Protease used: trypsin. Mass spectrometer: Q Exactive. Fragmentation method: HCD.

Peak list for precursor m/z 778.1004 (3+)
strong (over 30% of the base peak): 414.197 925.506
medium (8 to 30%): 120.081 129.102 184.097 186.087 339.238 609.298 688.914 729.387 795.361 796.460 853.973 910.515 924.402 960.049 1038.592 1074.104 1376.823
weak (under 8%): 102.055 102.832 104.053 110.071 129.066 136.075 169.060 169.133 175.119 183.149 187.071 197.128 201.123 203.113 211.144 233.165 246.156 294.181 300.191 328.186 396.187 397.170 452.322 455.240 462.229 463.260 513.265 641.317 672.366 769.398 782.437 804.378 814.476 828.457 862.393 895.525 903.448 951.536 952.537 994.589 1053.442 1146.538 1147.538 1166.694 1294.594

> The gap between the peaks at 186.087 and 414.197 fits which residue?
The gap equals 228.110 and corresponds to lysine (K) with succinylation, which has a residue mass of 228.111.

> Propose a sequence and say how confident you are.
GQK(+100.02)VLDSGAPIKIPVGPETLGR (confidence 0.90)

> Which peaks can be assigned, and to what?
175.119 → y1
672.366 → y6
729.387 → y7
828.457 → y8
925.506 → y9
463.260 → y9²⁺
1038.592 → y10
1166.694 → y11
1376.823 → y13
688.914 → y13²⁺
796.460 → y16²⁺
853.973 → y17²⁺
910.515 → y18²⁺
960.049 → y19²⁺
1074.104 → y20²⁺
186.087 → b2
414.197 → b3
513.265 → b4
951.536 → y19-NH3²⁺
169.060 → b2-NH3
396.187 → b3-H2O
397.170 → b3-NH3
129.066 → internal GA
169.133 → internal PV-CO
183.149 → internal PI-CO
197.128 → internal PV
211.144 → internal PI
300.191 → internal K(+100.02)V-CO
328.186 → internal K(+100.02)V
339.238 → internal PIK
452.322 → internal PIKI
102.055 → imm(E)